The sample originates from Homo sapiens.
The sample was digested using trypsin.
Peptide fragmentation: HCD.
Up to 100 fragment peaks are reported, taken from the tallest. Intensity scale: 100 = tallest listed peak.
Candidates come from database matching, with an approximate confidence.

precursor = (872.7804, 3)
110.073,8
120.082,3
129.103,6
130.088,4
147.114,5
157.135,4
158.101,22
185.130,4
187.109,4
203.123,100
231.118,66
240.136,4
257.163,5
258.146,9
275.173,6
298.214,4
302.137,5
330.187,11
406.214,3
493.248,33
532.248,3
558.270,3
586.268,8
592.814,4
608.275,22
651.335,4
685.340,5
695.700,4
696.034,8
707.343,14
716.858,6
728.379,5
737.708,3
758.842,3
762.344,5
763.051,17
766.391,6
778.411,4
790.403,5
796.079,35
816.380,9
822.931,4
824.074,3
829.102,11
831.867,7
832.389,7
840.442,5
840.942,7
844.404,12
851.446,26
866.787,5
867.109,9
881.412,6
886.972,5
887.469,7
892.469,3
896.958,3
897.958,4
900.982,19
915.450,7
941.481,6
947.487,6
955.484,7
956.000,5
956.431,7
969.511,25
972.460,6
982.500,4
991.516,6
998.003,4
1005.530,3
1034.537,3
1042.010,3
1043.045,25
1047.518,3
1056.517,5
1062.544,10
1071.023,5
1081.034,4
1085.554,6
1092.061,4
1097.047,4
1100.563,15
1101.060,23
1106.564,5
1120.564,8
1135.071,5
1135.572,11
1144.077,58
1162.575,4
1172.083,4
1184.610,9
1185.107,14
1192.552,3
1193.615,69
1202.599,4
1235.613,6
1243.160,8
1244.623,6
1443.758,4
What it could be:
1. MVVSDFHVFVRDVLQHVDSMQK (0.99)
Elemental formula: C116H182N32O33S2; Error: +7.8 ppm; Explained intensity: 77%; Cleavages seen: 19 of 21; Protein match: Monoglyceride lipase (MGLL, Q99685); Taxon: Homo sapiens; Measured neutral mass: 2615.319 Da
Fragment annotation:
* 147.114 = y(1)
* 275.173 = y(2)
* 406.214 = y(3)
* 493.248 = y(4)
* 608.275 = y(5)
* 707.343 = y(6)
* 844.404 = y(7)
* 972.460 = y(8)
* 1085.554 = y(9)
* 1184.610 = y(10)
* 592.814 = y(10)(2+)
* 728.379 = y(12)(2+)
* 851.446 = y(14)(2+)
* 900.982 = y(15)(2+)
* 969.511 = y(16)(2+)
* 1043.045 = y(17)(2+)
* 1100.563 = y(18)(2+)
* 1144.077 = y(19)(2+)
* 763.051 = y(19)(3+)
* 1193.615 = y(20)(2+)
* 796.079 = y(20)(3+)
* 1243.160 = y(21)(2+)
* 829.102 = y(21)(3+)
* 231.118 = b(2)
* 330.187 = b(3)
* 532.248 = b(5)
* 816.380 = b(7)
* 915.450 = b(8)
* 716.858 = b(12)(2+)
* 766.391 = b(13)(2+)
* 822.931 = b(14)(2+)
* 886.972 = b(15)(2+)
* 1062.544 = b(18)(2+)
* 1235.613 = b(21)(2+)
* 129.103 = y(1)-H2O
* 130.088 = y(1)-NH3
* 257.163 = y(2)-H2O
* 258.146 = y(2)-NH3
* 892.469 = y(15)-NH3(2+)
* 1034.537 = y(17)-NH3(2+)
* 1092.061 = y(18)-NH3(2+)
* 1135.071 = y(19)-H2O(2+)
* 1135.572 = y(19)-NH3(2+)
* 1185.107 = y(20)-NH3(2+)
* 1097.047 = b(19)-H2O(2+)
* 1162.575 = b(20)-H2O(2+)
* 203.123 = a(2)
* 866.787 = precursor-H2O(3+)
* 867.109 = precursor-NH3(3+)
* 187.109 = int. VS
* 302.137 = int. VSD
* 110.073 = imm H
* 120.082 = imm F
* 887.469 = b(15)(2+) 13C
* 1101.060 = y(18)(2+) 13C